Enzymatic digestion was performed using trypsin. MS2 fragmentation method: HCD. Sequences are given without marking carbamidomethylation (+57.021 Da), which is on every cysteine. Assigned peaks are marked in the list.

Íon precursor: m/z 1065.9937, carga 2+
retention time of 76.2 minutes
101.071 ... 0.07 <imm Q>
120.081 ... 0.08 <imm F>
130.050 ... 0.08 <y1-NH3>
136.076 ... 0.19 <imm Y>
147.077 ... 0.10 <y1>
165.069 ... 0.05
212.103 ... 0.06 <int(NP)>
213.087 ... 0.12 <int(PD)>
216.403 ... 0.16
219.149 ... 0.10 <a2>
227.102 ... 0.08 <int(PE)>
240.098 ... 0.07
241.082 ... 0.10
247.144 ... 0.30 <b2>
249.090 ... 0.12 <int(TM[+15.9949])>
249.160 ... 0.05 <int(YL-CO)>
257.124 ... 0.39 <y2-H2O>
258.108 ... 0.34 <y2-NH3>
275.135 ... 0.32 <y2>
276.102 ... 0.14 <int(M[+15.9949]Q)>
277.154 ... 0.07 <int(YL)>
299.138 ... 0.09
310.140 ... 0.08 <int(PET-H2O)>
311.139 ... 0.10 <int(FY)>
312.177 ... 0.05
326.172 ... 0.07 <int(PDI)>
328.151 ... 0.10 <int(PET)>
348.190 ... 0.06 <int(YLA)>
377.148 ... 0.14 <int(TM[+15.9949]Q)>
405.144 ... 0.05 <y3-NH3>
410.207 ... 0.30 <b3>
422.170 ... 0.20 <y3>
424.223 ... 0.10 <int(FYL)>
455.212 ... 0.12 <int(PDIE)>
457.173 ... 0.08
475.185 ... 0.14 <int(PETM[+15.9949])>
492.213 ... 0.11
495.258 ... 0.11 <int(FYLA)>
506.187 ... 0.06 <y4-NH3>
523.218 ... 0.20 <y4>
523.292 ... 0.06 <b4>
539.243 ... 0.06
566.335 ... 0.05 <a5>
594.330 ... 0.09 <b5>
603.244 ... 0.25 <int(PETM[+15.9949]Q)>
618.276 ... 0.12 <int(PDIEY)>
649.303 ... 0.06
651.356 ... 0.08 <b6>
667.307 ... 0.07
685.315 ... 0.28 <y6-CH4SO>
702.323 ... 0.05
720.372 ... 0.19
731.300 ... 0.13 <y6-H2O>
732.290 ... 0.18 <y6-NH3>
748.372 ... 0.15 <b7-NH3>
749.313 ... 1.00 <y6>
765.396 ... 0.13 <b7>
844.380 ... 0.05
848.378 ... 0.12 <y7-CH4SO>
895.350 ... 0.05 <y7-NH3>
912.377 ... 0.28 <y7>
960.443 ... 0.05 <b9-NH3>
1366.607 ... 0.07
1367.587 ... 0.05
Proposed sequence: VFYLAGNPDIEYPETM[+15.9949]QQ, 0.99
Chemical formula: C96H139N21O32S
Theoretical neutral mass: 2129.9616 Da
Matched intensity: 85%
Backbone bonds with an ion: 12 of 17
Termini: one end was not made by the enzyme
Residues whose order the peaks leave open: V1-F2, P8-E11, P13-E14